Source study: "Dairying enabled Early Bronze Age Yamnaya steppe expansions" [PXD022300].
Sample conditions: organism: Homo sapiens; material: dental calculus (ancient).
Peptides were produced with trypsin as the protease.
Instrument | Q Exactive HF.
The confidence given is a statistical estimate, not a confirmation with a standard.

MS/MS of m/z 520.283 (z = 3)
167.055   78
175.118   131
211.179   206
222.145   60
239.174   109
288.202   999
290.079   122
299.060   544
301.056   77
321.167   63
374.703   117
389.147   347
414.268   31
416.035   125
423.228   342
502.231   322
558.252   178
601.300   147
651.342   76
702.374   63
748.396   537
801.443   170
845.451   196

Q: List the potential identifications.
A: C(+57.02)EVLVIPPFTDIR (prob. 99%)

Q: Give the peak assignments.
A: 175.118 -> y1, 288.202 -> y2, 290.079 -> b2, 374.703 -> y6++, 389.147 -> b3, 423.228 -> y7++, 502.231 -> b4, 558.252 -> internal-PPFTD, 601.300 -> b5, 651.342 -> y5, 748.396 -> y6, 845.451 -> y7

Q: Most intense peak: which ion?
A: That's y2 at m/z 288.202, in other words the last 2 residues (IR), charge 1+.